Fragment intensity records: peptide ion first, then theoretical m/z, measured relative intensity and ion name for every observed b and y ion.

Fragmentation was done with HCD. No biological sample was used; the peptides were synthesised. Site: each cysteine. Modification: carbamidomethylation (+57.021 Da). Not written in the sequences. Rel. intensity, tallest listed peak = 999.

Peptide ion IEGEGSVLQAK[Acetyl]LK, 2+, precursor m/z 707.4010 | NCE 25
147.113 130 y1
243.134 669 b2
260.197 120 y2
300.155 170 b3
429.198 240 b4
430.302 130 y3
486.219 30 b5
501.340 200 y4
573.251 30 b6
586.338 330 y11²⁺
629.398 380 y5
650.859 270 y12²⁺
672.320 140 b7
742.482 739 y6
785.404 80 b8
841.551 250 y7
913.463 50 b9
928.583 200 y8
984.500 20 b10
985.604 709 y9
1114.647 110 y10
1154.605 70 b11
1171.668 999 y11
1267.689 30 b12
1300.711 110 y12

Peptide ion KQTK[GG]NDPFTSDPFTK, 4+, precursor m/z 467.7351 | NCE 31
147.113 160 y1
246.644 420 y4²⁺
248.160 260 y2
257.161 30 b2
300.677 30 b4²⁺
304.158 30 y5²⁺
358.208 90 b3
395.229 200 y3
398.198 40 y7²⁺
415.212 140 b6²⁺
463.738 100 b7²⁺
492.282 999 y4
520.258 30 y9²⁺
537.272 120 b8²⁺
587.796 50 b9²⁺
600.346 40 b4
607.309 120 y5
694.341 240 y6
714.389 30 b5
795.388 220 y7
829.416 160 b6

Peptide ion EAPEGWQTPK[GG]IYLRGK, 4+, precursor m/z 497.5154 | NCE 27
147.113 20 y1
201.087 60 b2
360.235 20 y3
363.557 150 y8³⁺
375.237 30 y6²⁺
397.240 70 y9³⁺
473.319 30 y4
484.204 10 b5
496.306 50 y7²⁺
501.953 30 y11³⁺
520.960 20 y12³⁺
544.832 999 y8²⁺
563.974 10 y13³⁺
595.356 400 y9²⁺
596.325 689 y14³⁺
636.383 90 y5
659.385 150 y10²⁺
670.283 20 b6
749.467 60 y6
752.425 20 y11²⁺
780.936 110 y12²⁺
845.457 50 y13²⁺
1088.657 30 y8

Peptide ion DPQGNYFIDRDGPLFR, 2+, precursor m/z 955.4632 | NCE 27
589.346 120 y5
849.423 20 y14²⁺
860.474 40 y7
897.950 999 y15²⁺
1050.453 10 b9
1206.554 30 b10
1321.581 40 b11

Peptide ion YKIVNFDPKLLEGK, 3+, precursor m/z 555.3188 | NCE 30
147.113 20 y1
204.134 190 y2
292.166 180 b2
333.177 40 y3
344.224 20 y6²⁺
392.750 999 y7²⁺
405.250 90 b3
446.261 60 y4
504.318 50 b4
523.798 20 y9²⁺
559.345 180 y5
580.819 170 y10²⁺
618.361 20 b5
630.353 220 y11²⁺
686.895 370 y12²⁺
730.911 20 b12²⁺
750.943 60 y13²⁺
784.493 170 y7
880.456 270 b7
899.520 50 y8
1046.588 20 y9
1160.631 50 y10

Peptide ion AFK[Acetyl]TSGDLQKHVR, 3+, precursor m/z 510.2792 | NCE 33
175.119 130 y1
219.113 140 b2
274.187 40 y2
389.218 170 b3
390.746 150 y6²⁺
411.246 130 y3
448.259 40 y7²⁺
476.770 110 y8²⁺
490.266 70 b4
520.286 390 y9²⁺
539.341 90 y4
570.810 999 y10²⁺
655.862 829 y11²⁺
667.400 70 y5
729.397 60 y12²⁺
780.484 60 y6

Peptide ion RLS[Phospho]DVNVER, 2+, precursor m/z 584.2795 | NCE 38
175.119 999 y1
270.192 220 b2
304.162 60 y2
403.230 70 y3
517.273 140 y4
552.218 60 b4
616.341 869 y5
731.368 250 y6
765.329 100 b6
993.440 10 b8

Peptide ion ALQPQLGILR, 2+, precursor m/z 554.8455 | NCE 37
175.119 80 y1
185.128 130 b2
288.203 50 y2
313.187 30 b3
398.756 70 y7²⁺
401.287 10 y3
458.309 160 y4
538.298 10 b5
571.393 120 y5
699.451 100 y6
796.504 999 y7
924.562 70 y8